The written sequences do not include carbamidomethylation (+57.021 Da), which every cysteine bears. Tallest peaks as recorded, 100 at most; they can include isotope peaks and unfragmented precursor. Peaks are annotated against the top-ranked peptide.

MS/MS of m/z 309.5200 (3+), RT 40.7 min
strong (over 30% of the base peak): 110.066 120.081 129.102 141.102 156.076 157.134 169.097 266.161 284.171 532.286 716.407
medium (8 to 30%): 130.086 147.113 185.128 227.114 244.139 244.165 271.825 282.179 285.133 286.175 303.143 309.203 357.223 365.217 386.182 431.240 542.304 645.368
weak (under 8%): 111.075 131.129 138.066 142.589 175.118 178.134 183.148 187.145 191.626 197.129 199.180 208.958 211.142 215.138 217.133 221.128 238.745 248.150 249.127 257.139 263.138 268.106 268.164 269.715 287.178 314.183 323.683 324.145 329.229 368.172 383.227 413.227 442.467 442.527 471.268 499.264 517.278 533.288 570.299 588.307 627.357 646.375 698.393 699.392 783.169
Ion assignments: 120.08 [immonium F]; 129.10 [y1-18]; 130.09 [y1-17]; 142.59 [y2^2]; 147.11 [y1]; 183.15 [a2]; 211.14 [b2]; 266.16 [y2-18]; 268.16 [ALT-18 internal]; 271.83 [y7^3]; 282.18 [b3]; 284.17 [y2]; 286.18 [ALT internal]; 287.18 [ALT internal 13C]; 314.18 [y5-18^2]; 368.17 [TFH-18 internal]; 383.23 [PALT internal]; 386.18 [TFH internal]; 413.23 [y3-18]; 431.24 [y3]; 499.26 [LTFH internal]; 532.29 [y4]; 533.29 [y4 13C]; 627.36 [y5-18]; 645.37 [y5]; 646.38 [y5 13C]; 698.39 [y6-18]; 699.39 [y6-18 13C]; 716.41 [y6]
Likeliest peptide: IPALTFHK (high)
Modifications: none | Elemental formula: C45H71N11O10 | Theoretical neutral mass: 925.5385 Da | Precursor error: -0.4 ppm | Protein match: FeS assembly ATPase SufC (HMPREF9195_01181, A0AA87TEY9) | Neutral mass: 925.538 Da | Order taken from the database: none

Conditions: Sample conditions: material: cell pellet. The proteins underwent trypsin digestion. Instrument used: Q Exactive.